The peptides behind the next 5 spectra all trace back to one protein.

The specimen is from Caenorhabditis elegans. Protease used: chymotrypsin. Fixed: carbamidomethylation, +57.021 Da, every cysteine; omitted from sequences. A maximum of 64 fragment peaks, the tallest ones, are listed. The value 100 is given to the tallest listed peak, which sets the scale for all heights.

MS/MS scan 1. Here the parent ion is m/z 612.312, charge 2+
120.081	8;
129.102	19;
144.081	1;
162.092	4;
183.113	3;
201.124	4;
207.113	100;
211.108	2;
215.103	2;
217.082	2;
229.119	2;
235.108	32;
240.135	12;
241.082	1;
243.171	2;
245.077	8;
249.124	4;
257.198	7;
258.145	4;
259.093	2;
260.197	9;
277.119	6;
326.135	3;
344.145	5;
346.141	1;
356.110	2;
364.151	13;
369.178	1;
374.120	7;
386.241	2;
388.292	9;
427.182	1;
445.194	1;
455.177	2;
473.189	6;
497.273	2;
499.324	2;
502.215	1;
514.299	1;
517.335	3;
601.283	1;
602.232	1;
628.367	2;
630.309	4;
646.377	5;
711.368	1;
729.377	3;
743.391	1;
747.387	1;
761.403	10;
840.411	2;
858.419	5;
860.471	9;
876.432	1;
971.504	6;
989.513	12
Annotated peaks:
260.197	y2
388.292	y3
517.335	y4
646.377	y5
761.403	y6
860.471	y7
989.513	y8
235.108	b2
364.151	b3
243.171	y2-NH3
499.324	y4-H2O
628.367	y5-H2O
743.391	y6-H2O
971.504	y8-H2O
346.141	b3-H2O
207.113	a2
201.124	EV-CO internal
211.108	EV-H2O internal
215.103	VD internal
217.082	DE-CO internal
229.119	EV internal
240.135	EK-H2O internal
241.082	EE-H2O internal
245.077	DE internal
249.124	FE-CO internal
257.198	KK internal
258.145	EK internal
259.093	EE internal
277.119	FE internal
326.135	EVD-H2O internal
344.145	EVD internal
356.110	DEE-H2O internal
374.120	DEE internal
386.241	EKK internal
473.189	EVDE internal
502.215	DEEK internal
120.081	imm. F
Possible peptides:
* SFEVDEEKKL (high, 99%)

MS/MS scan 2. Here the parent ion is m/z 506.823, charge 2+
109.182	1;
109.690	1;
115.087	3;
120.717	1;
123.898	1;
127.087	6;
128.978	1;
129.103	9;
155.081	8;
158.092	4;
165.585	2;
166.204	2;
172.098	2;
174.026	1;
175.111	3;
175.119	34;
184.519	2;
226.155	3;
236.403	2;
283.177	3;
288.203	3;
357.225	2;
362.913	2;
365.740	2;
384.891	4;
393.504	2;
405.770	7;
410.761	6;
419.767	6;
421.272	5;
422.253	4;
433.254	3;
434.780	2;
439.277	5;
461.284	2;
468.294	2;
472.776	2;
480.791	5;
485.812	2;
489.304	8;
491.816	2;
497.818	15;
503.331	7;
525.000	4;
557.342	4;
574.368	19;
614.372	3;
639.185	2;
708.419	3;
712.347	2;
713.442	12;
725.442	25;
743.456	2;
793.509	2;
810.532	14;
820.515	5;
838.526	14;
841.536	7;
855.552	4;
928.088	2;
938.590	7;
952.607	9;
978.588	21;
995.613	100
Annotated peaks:
175.119	y1
288.203	y2
503.331	y4
574.368	y5
365.740	y6^2+
155.081	b2
283.177	b3
439.277	b4
725.442	b7
838.526	b8
419.767	b8^2+
158.092	y1-NH3
557.342	y5-NH3
713.442	y6-NH3
357.225	y6-NH3^2+
841.536	y7-NH3
938.590	y8-NH3
421.272	b4-H2O
422.253	b4-NH3
708.419	b7-NH3
820.515	b8-H2O
410.761	b8-H2O^2+
127.087	a2
810.532	a8
497.818	parent-H2O^2+
226.155	PK internal
Possible peptides:
* GPKRASKIR (high, 99%)

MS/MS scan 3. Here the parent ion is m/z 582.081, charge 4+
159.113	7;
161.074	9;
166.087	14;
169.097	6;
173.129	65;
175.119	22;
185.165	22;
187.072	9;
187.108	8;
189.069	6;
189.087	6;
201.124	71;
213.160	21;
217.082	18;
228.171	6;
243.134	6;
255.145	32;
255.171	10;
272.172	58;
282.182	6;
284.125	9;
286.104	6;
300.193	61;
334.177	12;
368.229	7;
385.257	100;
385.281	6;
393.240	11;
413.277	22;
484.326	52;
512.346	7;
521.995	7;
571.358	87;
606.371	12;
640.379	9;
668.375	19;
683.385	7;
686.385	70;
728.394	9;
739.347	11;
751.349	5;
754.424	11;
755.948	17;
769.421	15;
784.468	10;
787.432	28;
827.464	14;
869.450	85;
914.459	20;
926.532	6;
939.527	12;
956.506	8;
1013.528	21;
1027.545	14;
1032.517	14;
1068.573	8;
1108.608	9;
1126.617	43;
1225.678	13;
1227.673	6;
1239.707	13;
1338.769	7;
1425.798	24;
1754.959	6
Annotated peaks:
175.119	y1
272.172	y2
385.257	y3
484.326	y4
571.358	y5
686.385	y6
787.432	y7
201.124	b2
300.193	b3
413.277	b4
512.346	b5
1425.798	b14
1754.959	b17
255.145	y2-NH3
368.229	y3-NH3
668.375	y6-H2O
769.421	y7-H2O
939.527	y9-H2O
1068.573	y10-H2O
282.182	b3-H2O
173.129	a2
385.281	a4
159.113	SV-CO internal
169.097	SV-H2O internal
185.165	LV-CO internal
187.072	GE internal
187.108	SV internal
189.087	TD-CO internal
213.160	LV internal
217.082	TD internal
228.171	VK internal
243.134	EI internal
Possible peptides:
* SLVIVKKGDGEIEGLTDSVLPR (high, 99%)

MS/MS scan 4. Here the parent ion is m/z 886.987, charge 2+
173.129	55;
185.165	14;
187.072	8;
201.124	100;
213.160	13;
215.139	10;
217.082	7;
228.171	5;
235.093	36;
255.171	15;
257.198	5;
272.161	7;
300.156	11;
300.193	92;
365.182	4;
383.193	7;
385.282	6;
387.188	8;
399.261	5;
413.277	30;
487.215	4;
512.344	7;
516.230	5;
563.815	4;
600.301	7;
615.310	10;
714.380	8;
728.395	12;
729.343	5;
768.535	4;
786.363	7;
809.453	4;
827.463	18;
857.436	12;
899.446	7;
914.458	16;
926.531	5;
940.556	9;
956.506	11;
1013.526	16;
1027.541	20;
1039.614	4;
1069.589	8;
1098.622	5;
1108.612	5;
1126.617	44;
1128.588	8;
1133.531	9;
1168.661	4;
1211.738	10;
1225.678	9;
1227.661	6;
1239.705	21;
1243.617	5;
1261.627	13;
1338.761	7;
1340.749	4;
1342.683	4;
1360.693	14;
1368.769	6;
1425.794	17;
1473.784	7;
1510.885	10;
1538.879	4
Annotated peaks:
235.093	y2
1133.531	y11
1261.627	y12
1360.693	y13
1473.784	y14
201.124	b2
300.193	b3
413.277	b4
512.344	b5
768.535	b7
1368.769	b13
1425.794	b14
1538.879	b15
217.082	y2-H2O
387.188	y4-H2O
516.230	y5-H2O
1243.617	y12-H2O
1342.683	y13-H2O
728.395	y14-H2O^2+
173.129	a2
385.282	a4
1510.885	a15
185.165	LV-CO internal
187.072	GE internal
213.160	LV internal
215.139	LT internal
228.171	VK internal
257.198	KK internal
272.161	GLT internal
300.156	GEI internal
Possible peptides:
* SLVIVKKGDGEIEGLTD (high, 99%)

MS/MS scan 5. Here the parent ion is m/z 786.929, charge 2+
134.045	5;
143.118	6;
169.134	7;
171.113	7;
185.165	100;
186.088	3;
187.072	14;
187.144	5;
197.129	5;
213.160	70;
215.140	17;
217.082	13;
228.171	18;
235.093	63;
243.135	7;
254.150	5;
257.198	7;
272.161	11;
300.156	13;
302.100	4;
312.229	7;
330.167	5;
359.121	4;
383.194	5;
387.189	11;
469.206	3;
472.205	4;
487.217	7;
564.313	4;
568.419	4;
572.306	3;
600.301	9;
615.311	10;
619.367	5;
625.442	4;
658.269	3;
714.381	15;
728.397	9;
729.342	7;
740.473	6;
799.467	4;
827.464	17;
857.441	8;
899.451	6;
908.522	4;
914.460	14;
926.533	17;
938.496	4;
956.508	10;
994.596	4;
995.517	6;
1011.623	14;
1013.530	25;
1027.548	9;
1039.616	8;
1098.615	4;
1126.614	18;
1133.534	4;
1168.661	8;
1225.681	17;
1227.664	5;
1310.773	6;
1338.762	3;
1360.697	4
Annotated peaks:
134.045	y1
235.093	y2
1133.534	y11
1360.697	y13
213.160	b2
312.229	b3
568.419	b5
625.442	b6
740.473	b7
926.533	b9
1039.616	b10
1168.661	b11
1225.681	b12
1338.762	b13
217.082	y2-H2O
330.167	y3-H2O
387.189	y4-H2O
908.522	b9-H2O
185.165	a2
1011.623	a10
1310.773	a13
143.118	GL-CO internal
171.113	GL internal
187.072	GE internal
187.144	LT-CO internal
197.129	LT-H2O internal
215.140	LT internal
228.171	VK internal
243.135	EI internal
254.150	GLT-H2O internal
257.198	KK internal
272.161	GLT internal
300.156	GEI internal
302.100	DGE internal
359.121	GDGE internal
Possible peptides:
* VIVKKGDGEIEGLTD (high, 99%)

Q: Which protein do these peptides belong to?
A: Small ribosomal subunit protein eS6 (rps-6, Q9NEN6).

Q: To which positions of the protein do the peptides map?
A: SFEVDEEKKL (15-24), SLVIVKKGDGEIEGLTD (110-126), SLVIVKKGDGEIEGLTDSVLPR (110-131), VIVKKGDGEIEGLTD (112-126), GPKRASKIR (134-142).

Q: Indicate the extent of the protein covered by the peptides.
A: 17% coverage, from 41 of 246 residues.